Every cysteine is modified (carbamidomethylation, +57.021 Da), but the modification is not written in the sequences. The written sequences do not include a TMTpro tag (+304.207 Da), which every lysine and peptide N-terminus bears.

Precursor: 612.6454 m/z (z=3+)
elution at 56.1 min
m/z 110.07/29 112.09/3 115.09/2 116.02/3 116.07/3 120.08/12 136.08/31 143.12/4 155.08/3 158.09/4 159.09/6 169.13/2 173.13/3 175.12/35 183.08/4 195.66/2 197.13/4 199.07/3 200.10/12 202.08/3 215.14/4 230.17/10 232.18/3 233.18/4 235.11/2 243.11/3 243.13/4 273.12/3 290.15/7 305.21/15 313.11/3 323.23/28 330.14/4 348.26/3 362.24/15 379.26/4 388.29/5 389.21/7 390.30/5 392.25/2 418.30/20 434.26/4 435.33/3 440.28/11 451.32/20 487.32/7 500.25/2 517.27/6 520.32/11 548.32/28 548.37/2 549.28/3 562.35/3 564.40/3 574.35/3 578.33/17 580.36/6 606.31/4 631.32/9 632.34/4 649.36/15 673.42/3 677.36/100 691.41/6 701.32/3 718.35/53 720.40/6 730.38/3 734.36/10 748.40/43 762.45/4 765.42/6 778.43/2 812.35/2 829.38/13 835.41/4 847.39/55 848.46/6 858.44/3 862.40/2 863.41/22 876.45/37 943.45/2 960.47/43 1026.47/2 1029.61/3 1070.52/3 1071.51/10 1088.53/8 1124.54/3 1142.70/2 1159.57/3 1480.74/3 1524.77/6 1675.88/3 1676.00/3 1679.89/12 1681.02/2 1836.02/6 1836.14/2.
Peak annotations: y1 = 175.12 | y2 = 290.15 | y3 = 389.21 | y4 = 517.27 | y5 = 631.32 | y6 = 718.35 | y7 = 847.39 | y8 = 960.47 | y9 = 1088.53 | y10 = 1159.57 | b1 = 362.24 | b2 = 548.32 | b3 = 677.36 | b4 = 748.40 | b5 = 876.45 | y1-NH3 = 158.09 | y2-NH3 = 273.12 | y4-NH3 = 500.25 | y6-NH3 = 701.32 | y7-H2O = 829.38 | y8-NH3 = 943.45 | y9-H2O = 1070.52 | y9-NH3 = 1071.51 | b4-H2O = 730.38 | b5-H2O = 858.44 | a2 = 520.32 | a3 = 649.36 | a4 = 720.40 | a5 = 848.46 | int. AQ = 200.10 | int. SN = 202.08 | int. LE-CO = 215.14 | int. NQ = 243.11 | int. LE = 243.13 | int. SNQ = 330.14 | imm. R-NH3 = 112.09 | imm. W = 159.09 | whole tag = 305.21
Interpretation: GWEAQLESNQVDR (0.99)
Modifications: only the fixed ones
Precursor error: +0.5 ppm
Intensity explained: 60%
Measured neutral mass: 1834.914 Da
Order not fixed by the main ion series: none

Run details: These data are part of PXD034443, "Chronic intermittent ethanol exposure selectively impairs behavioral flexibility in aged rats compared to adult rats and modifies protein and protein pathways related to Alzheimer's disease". The biological material was derived from Rattus norvegicus. Experimental condition: material: hippocampus; time: young adult (8 weeks old at start); tmt mix: ethanol gavage and water gavage rats; fraction: 15. Cleaved with trypsin. MS instrument: Q Exactive HF.